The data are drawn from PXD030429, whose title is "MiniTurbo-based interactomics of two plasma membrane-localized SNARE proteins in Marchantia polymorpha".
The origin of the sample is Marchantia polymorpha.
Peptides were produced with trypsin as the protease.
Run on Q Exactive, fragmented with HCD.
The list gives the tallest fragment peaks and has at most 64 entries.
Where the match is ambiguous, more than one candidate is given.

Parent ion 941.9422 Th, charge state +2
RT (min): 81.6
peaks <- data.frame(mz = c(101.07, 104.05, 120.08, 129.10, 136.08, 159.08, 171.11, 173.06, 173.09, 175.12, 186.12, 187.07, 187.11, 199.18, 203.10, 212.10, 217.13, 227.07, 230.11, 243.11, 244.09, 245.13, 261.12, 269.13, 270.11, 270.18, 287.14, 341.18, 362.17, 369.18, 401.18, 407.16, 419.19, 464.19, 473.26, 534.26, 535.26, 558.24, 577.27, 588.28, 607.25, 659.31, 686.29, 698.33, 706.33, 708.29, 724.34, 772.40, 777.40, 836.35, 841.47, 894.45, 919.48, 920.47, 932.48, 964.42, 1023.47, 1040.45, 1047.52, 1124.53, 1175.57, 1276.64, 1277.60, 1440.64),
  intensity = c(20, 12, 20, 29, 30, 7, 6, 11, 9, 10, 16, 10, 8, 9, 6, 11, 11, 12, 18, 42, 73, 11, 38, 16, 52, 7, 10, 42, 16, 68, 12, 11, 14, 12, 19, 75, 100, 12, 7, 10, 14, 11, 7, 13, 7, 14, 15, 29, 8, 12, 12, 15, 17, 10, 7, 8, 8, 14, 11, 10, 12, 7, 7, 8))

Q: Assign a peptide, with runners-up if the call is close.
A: GKGMVDALFQGATGMGTQN
Estimated probability: 99%

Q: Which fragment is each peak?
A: [(244.09, "y2-NH3"), (243.11, "y2-H2O"), (261.12, "y2"), (772.40, "b8"), (101.07, "imm. Q"), (120.08, "imm. F"), (473.26, "b5"), (230.11, "int. GAT"), (919.48, "b9"), (269.13, "int. GTQ-H2O"), (362.17, "y3"), (186.12, "b2"), (724.34, "b15-NH3++"), (708.29, "y7"), (607.25, "y6"), (419.19, "y4"), (104.05, "imm. M"), (836.35, "y9"), (401.18, "y4-H2O"), (212.10, "int. GAT-H2O"), (588.28, "b6"), (287.14, "int. GTQ"), (964.42, "y10"), (1277.60, "y13-H2O"), (1276.64, "b13")]

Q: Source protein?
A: Ribulose bisphosphate carboxylase/oxygenase activase, chloroplastic (AXG93_3242s1460, A0A176WIP6), residues 88 to 106 (other genes whose proteins hold it: 1).

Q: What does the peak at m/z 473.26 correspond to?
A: Identity of m/z 473.26: b5 - the first 5 residues (GKGMV), charge 1+.